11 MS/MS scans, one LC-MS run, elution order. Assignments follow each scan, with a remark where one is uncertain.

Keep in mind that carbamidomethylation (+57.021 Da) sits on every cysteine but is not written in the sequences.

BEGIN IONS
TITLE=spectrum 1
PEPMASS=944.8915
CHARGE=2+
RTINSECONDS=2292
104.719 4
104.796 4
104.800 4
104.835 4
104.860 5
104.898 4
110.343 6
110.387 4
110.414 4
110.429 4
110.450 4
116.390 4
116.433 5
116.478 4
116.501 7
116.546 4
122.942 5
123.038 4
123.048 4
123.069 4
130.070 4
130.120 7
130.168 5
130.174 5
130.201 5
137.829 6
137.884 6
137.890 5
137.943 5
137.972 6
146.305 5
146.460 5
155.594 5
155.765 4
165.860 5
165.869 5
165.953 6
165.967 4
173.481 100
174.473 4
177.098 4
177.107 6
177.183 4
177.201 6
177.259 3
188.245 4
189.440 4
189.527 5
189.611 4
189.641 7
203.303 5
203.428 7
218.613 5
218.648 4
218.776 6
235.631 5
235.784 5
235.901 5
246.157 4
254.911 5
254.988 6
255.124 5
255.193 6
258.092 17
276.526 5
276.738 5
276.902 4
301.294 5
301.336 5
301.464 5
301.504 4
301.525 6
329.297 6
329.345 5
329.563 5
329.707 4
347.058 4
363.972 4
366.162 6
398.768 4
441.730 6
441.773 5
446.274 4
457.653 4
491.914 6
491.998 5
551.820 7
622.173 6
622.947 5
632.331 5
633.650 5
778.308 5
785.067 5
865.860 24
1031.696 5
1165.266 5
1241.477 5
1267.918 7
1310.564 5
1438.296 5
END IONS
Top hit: SAPCYGNNDDYADSIAR - highly likely, 90%
Elemental formula: C77H113N23O31S | Cleavages seen: 4 of 16 | Source protein: Isethionate sulfite-lyase (iseG, Q727N1) | Organism: Nitratidesulfovibrio vulgaris
Fragment ions:
- 246.16: y2+
- 446.27: y4+
- 865.86: y15++
- 1310.56: y12+

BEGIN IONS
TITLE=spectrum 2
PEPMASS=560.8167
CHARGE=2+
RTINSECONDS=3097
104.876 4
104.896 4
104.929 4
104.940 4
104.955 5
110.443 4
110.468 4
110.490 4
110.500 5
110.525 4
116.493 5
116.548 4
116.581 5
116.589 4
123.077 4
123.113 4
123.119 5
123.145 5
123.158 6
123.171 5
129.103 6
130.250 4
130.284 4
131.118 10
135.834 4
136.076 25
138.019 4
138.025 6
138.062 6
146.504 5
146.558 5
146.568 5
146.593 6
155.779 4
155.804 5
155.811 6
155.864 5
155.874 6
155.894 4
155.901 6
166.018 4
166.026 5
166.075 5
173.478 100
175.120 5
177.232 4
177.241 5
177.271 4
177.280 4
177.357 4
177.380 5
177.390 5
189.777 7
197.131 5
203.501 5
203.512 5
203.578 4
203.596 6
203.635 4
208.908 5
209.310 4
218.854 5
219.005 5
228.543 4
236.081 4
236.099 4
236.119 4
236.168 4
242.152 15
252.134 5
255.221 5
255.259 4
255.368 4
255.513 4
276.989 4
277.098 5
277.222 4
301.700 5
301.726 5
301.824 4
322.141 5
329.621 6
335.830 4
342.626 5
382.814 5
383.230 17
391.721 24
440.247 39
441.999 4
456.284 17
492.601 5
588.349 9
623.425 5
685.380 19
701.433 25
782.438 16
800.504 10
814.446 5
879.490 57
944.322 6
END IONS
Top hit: LQPPPVGAWR - highly likely, 90%
Elemental formula: C53H81N15O12 | Cleavages seen: 4 of 9 | Source protein: DUF4139 domain-containing protein (DVU_0631, Q72EE7) | Organism: Nitratidesulfovibrio vulgaris
Fragment ions:
- 175.12: y1+
- 242.15: b2+
- 391.72: y7++
- 440.25: y8++
- 685.38: y6+
- 782.44: y7+
- 879.49: y8+
Probably mixed in: TGYVLTLQAR (2+, m/z 561.32): b3+ 322.14, y5+ 588.35, y6+ 701.43, y7+ 800.50

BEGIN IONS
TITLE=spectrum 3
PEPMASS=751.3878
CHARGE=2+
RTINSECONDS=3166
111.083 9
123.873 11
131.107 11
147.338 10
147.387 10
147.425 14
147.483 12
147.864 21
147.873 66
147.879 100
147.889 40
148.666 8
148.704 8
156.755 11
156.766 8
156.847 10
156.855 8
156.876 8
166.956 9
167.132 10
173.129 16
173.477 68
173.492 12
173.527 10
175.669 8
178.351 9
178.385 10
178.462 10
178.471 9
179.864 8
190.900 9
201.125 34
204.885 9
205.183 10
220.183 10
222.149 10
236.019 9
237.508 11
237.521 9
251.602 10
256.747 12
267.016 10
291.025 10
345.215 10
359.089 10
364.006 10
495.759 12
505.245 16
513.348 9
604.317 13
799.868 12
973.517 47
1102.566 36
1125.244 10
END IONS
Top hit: SLAQEGAQLVCTPK - highly likely, 90%
Elemental formula: C63H108N18O22S | Cleavages seen: 6 of 13 | Source protein: Tetraacyldisaccharide 4'-kinase (lpxK, Q728Y4) | Organism: Nitratidesulfovibrio vulgaris
Fragment ions:
- 173.13: a2+
- 201.13: b2+
- 345.22: y3+
- 505.25: y4+
- 604.32: y5+
- 973.52: y9+
- 1102.57: y10+

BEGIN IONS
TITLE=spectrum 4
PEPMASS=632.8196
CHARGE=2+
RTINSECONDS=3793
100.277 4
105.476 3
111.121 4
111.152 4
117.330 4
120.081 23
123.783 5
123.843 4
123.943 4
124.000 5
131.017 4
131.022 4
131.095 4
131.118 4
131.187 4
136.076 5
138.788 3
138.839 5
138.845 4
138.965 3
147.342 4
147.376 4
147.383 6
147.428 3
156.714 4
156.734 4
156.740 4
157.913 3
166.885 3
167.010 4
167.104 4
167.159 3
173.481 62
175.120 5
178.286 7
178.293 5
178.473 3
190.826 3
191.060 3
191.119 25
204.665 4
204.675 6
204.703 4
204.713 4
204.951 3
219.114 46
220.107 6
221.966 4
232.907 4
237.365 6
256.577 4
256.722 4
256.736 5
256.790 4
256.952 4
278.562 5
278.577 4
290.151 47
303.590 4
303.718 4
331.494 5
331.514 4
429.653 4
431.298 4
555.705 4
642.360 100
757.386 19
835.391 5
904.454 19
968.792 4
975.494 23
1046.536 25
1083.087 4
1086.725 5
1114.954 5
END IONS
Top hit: AFAAFDPEAVAR - almost certain, 99%
Elemental formula: C58H85N15O17 | Cleavages seen: 6 of 11 | Source protein: DNA-3-methyladenine glycosylase I (tag, Q72F58) | Organism: Nitratidesulfovibrio vulgaris
Fragment ions:
- 120.08: imm. F
- 175.12: y1+
- 191.12: a2+
- 219.11: b2+
- 290.15: b3+
- 642.36: y6+
- 757.39: y7+
- 904.45: y8+
- 975.49: y9+
- 1046.54: y10+

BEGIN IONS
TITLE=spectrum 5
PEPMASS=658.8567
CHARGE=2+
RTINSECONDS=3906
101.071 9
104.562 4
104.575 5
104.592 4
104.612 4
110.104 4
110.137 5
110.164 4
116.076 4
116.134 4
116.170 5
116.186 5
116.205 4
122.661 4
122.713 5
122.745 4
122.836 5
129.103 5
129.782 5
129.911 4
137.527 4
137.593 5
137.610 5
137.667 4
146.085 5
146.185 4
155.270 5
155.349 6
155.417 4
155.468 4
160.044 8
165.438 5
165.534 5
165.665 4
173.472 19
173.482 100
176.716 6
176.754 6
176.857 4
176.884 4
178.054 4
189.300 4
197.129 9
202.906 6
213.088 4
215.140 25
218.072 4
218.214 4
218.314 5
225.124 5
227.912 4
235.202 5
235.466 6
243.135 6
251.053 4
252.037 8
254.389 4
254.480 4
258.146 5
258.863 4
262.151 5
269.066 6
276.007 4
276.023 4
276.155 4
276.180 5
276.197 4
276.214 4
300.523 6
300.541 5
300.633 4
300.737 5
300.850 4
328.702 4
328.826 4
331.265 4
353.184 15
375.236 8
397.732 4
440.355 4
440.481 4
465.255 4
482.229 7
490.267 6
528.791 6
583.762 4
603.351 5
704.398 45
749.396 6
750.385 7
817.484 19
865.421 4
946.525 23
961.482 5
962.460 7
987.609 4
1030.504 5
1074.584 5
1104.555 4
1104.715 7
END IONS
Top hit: ELQEITLDLSR - almost certain, 99%
Elemental formula: C56H97N15O21 | Cleavages seen: 8 of 10 | Source protein: Riboflavin biosynthesis protein (ribF, Q72EW8) | Organism: Nitratidesulfovibrio vulgaris
Fragment ions:
- 101.07: imm. Q
- 215.14: a2+
- 225.12: b2-H2O+
- 243.14: b2+
- 262.15: y2+
- 353.18: b3-H2O+
- 375.24: y3+
- 465.26: y8-NH3++
- 482.23: b4-H2O+
- 490.27: y4+
- 528.79: y9-H2O++
- 603.35: y5+
- 704.40: y6+
- 817.48: y7+
- 946.53: y8+
- 1074.58: y9+

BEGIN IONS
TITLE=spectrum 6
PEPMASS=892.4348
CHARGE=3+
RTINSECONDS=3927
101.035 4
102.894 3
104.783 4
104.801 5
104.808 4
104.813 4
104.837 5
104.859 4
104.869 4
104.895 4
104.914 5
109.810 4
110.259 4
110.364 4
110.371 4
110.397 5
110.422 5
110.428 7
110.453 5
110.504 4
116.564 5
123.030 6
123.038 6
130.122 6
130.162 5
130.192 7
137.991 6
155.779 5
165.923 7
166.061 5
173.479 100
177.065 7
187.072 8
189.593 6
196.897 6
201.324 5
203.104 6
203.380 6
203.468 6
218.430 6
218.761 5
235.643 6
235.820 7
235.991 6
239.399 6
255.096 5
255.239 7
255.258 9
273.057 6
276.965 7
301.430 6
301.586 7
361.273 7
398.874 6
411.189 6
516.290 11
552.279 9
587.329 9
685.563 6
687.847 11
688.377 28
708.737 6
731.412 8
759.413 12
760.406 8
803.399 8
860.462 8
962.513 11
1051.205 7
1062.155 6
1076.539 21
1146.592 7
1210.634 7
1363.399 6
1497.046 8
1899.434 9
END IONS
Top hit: DAAPGTGGSLPFPSSTGVDTTATAGNVAR - highly likely, 90%
Elemental formula: C112H179N33O43 | Cleavages seen: 7 of 28 | Source protein: Thio:disulfide interchange protein, putative (DVU_0999, Q72DD0) | Organism: Nitratidesulfovibrio vulgaris
Fragment ions:
- 187.07: b2+
- 516.29: y5+
- 587.33: y6+
- 688.38: y7+
- 759.41: y8+
- 860.46: y9+
- 1076.54: y11+

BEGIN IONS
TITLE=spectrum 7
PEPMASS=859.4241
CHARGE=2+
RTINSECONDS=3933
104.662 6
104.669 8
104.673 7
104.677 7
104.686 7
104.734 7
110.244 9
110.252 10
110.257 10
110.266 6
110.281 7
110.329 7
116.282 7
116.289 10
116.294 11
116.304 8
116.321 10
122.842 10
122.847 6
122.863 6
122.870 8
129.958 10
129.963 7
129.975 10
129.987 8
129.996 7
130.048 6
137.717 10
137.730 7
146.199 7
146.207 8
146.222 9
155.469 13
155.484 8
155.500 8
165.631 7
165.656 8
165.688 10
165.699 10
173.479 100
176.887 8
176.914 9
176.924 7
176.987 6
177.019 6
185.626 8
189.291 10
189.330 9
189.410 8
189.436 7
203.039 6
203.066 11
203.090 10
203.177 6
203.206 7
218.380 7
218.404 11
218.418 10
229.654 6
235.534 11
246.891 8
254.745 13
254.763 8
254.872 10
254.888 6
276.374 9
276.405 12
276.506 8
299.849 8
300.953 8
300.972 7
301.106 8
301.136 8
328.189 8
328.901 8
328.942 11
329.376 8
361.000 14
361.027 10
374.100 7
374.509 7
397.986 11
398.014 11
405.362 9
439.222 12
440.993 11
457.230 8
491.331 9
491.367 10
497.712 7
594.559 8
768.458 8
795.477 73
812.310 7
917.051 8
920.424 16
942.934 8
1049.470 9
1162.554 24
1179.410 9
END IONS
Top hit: EVDLVLEGEETELDK - highly likely, 90%
Elemental formula: C73H120N16O31 | Cleavages seen: 4 of 14 | Source protein: Chemotaxis protein CheA (cheA-3, Q72AC5) | Organism: Nitratidesulfovibrio vulgaris
Fragment ions:
- 439.22: b4-H2O+
- 457.23: b4+
- 920.42: y8+
- 1049.47: y9+
- 1162.55: y10+

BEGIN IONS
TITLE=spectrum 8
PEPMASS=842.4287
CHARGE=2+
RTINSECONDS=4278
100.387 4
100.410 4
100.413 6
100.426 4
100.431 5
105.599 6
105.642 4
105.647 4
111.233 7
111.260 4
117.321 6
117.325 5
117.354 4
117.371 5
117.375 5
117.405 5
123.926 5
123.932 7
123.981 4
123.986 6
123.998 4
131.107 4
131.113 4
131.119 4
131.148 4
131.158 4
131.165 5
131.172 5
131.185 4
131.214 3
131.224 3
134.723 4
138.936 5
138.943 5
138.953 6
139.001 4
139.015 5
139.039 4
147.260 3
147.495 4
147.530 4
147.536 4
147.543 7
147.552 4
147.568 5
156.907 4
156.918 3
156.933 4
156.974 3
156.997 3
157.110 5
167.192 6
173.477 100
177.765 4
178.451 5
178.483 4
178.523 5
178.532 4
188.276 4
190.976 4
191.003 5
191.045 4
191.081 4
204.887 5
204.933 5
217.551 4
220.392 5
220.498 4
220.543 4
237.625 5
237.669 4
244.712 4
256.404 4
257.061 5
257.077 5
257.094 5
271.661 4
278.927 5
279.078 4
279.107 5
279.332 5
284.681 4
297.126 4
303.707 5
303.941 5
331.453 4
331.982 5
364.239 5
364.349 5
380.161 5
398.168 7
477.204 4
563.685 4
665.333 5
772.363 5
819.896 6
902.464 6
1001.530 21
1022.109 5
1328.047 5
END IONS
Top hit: [Gln->pyro-Glu]-QGAASATLVLNVEEGNK - about even, 60%
Fragment ions:
- 380.16: b5-H2O+
- 398.17: b5+
- 665.33: b8-H2O+
- 902.46: y8+
- 1001.53: y9+

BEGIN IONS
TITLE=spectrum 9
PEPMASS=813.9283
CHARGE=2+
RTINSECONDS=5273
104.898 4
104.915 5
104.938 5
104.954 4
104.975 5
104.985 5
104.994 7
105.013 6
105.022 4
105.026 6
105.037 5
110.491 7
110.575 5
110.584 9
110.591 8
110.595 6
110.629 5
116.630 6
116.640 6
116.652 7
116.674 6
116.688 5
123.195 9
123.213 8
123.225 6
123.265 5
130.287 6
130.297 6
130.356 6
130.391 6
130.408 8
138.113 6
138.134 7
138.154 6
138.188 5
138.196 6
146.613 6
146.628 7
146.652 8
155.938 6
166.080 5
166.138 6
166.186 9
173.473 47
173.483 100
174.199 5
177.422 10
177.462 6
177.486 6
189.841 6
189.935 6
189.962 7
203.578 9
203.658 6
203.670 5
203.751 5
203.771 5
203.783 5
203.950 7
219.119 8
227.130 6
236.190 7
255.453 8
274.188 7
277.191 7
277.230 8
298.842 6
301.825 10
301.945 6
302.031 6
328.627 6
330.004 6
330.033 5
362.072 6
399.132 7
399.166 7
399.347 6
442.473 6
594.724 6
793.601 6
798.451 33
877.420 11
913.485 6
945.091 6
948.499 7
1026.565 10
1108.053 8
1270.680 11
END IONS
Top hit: ENLPFIDPAQLDVR - highly likely, 90%
Elemental formula: C73H115N19O23 | Cleavages seen: 5 of 13 | Source protein: Permease (DVU_1189, Q72CU4) | Organism: Nitratidesulfovibrio vulgaris
Fragment ions:
- 274.19: y2+
- 798.45: y7+
- 913.49: y8+
- 1026.57: y9+
- 1270.68: y11+

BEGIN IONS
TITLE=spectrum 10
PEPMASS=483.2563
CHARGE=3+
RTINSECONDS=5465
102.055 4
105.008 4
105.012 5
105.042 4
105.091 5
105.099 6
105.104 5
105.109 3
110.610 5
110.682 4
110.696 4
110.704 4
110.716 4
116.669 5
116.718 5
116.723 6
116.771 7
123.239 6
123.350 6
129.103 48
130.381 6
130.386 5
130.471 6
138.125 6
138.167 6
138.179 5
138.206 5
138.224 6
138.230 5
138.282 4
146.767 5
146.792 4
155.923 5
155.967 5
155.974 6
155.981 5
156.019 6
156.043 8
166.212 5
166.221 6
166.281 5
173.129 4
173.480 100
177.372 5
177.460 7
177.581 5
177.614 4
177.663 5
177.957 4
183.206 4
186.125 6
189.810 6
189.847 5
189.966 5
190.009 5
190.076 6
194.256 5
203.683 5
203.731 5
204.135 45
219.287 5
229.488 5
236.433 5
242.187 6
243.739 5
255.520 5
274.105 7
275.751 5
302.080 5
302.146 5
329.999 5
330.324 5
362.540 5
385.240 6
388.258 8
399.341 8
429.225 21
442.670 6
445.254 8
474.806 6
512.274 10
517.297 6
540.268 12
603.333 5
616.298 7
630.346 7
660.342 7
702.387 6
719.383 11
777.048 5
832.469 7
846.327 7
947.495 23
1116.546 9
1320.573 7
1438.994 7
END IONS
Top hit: KDGTVDIFRPDGK - highly likely, 90%
Elemental formula: C63H102N18O21 | Cleavages seen: 5 of 12 | Source protein: S-adenosylmethionine synthase (metK, Q729A3) | Organism: Nitratidesulfovibrio vulgaris
Fragment ions:
- 129.10: y1-H2O+
- 186.13: y2-H2O+
- 204.14: y2+
- 616.30: b6+
- 660.34: y12++
- 719.38: y6+
- 832.47: y7+
- 947.50: y8+

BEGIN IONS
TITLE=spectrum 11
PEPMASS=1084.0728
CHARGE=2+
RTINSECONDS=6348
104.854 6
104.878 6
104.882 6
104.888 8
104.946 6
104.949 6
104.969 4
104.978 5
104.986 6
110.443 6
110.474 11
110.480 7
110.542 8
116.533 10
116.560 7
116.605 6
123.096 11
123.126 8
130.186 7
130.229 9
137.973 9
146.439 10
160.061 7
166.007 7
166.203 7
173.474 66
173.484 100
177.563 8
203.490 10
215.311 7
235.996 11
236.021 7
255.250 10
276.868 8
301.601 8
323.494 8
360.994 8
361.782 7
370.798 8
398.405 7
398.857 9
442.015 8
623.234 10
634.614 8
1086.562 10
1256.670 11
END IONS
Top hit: AVLAVADDGVGLPAPFEALGER - about even, 60%
Fragment ions:
- 1086.56: y10+
- 1256.67: y12+

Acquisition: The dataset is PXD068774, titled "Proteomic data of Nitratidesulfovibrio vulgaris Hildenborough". Sample: Nitratidesulfovibrio vulgaris str. Hildenborough. Experimental condition: strain: Hildenborough DSM 644; material: whole cell pellet; treatment: no sulfamethoxazole; dose: 0 µM; medium: hydrogen, acetate, sulfate; time: day 31, late stationary phase; extract: tryptic digest of crude extract. Proteolysis: trypsin. Spectra were acquired by HCD fragmentation; the instrument was Orbitrap Fusion.